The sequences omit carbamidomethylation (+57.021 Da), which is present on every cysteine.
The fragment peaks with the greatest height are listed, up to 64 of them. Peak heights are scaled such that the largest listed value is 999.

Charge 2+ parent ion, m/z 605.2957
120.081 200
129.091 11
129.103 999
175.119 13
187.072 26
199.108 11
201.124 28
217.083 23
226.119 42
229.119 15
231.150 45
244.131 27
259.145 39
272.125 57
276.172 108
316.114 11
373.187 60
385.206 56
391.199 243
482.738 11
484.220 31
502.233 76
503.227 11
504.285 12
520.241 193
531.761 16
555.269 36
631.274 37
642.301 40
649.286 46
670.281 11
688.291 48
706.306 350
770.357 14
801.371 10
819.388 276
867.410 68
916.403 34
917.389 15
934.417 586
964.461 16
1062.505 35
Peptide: FKDLGEEN(-nh3)FK
Assignment confidence: long shot
Fragment assignments:
120.081	imm(F)
129.103	y1-H2O
187.072	internal-GE
201.124	internal-DL-CO
229.119	internal-DL
244.131	internal-KD
259.145	b2-NH3
276.172	b2
316.114	internal-GEE
373.187	b3-H2O
391.199	b3
502.233	y4-H2O
504.285	b4
520.241	y4
531.761	y9^2+
631.274	y5-H2O
649.286	y5
688.291	y6-H2O
706.306	y6
801.371	b7-H2O
819.388	b7
916.403	b8
917.389	y8-NH3
934.417	y8
1062.505	y9

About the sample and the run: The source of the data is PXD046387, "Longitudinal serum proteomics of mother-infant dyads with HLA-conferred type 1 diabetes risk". This sample is of Homo sapiens origin. Sample details: material: serum; clinical group: HLA-conferred type 1 diabetes risk. The protease here was trypsin. Tandem mass spectra were obtained on Q Exactive HF by means of HCD fragmentation.